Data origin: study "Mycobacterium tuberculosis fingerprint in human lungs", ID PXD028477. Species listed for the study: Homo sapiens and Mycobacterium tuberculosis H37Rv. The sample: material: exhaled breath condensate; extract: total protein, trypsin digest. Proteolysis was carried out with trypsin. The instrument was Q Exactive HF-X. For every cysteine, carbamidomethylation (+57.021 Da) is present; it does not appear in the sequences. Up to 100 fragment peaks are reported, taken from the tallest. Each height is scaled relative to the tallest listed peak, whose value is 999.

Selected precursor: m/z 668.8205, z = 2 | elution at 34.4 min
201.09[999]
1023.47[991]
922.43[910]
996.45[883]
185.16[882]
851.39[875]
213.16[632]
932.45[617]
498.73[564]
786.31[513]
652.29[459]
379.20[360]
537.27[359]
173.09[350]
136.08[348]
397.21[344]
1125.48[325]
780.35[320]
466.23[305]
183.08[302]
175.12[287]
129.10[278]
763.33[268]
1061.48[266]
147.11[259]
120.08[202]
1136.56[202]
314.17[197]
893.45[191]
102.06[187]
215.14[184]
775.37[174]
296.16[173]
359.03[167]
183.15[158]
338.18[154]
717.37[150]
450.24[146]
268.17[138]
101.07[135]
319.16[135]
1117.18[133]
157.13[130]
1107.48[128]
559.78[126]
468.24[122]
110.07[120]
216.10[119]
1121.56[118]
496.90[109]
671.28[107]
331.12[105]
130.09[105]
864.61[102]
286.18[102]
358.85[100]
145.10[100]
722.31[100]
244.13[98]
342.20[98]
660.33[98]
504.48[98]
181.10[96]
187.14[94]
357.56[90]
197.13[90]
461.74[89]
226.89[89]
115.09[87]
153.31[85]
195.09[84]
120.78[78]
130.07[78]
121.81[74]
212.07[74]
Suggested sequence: EALTAAQDAFGDK
P(correct): 99%
Other possibilities: n/a
Modified residues: none | Theoretical neutral mass: 1335.6307 Da | Matched intensity: 49% | Bond coverage: 10 of 12 | Source protein: Elongation factor G-like protein (Rv0120c, P9WNM9) | Location: 159-171 | Observed mass: 1335.626 Da | Stretches of unproven order: E1-A2, G11-D12
What each peak is:
101.07 → imm Q
102.06 → a1
120.08 → imm F
129.10 → y1-H2O
130.09 → y1-NH3
147.11 → y1
173.09 → a2
183.08 → b2-H2O
187.14 → LT-CO internal
197.13 → LT-H2O internal
201.09 → b2
215.14 → LT internal
244.13 → y2-H2O
286.18 → a3
296.16 → b3-H2O
314.17 → b3
319.16 → y3
397.21 → b4-H2O
466.23 → y4
468.24 → b5-H2O
537.27 → y5
559.78 → y11-H2O^2
652.29 → y6
763.33 → y7-NH3
780.35 → y7
851.39 → y8
922.43 → y9
1023.47 → y10
1136.56 → y11
Likely also present: VIEPIDM(ox)DAYR (2+), giving y1 175.12, b2 213.16, y2 338.18, b3 342.20, y5 671.28, y6 786.31, y8 996.45, y9 1125.48